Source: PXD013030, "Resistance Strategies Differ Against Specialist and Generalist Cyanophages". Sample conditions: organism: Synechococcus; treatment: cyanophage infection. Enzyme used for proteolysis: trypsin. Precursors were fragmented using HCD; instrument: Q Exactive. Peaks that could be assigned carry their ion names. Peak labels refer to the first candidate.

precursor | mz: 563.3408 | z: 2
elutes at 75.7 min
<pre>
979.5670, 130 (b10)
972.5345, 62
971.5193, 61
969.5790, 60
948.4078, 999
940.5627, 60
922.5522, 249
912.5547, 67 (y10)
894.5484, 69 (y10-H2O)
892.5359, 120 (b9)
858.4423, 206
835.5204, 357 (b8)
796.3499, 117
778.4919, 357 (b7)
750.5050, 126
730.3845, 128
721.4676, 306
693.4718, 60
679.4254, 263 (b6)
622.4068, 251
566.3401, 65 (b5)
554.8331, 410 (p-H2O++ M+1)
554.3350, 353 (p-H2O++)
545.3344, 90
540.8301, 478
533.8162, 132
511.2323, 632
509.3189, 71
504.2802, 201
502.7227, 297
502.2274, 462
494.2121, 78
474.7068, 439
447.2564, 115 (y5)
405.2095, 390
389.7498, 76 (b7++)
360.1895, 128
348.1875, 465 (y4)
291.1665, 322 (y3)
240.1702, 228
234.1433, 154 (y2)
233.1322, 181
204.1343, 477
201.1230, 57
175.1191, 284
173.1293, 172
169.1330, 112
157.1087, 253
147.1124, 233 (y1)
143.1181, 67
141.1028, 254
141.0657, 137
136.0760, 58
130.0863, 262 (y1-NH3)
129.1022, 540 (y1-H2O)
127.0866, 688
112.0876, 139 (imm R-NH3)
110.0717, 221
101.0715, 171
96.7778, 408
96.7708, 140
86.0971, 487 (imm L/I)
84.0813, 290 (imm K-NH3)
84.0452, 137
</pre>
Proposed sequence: [Carbamidomethyl]-RPLAAIVGGSK
Certainty: 0.25
Precursor neutral mass: 1124.667 Da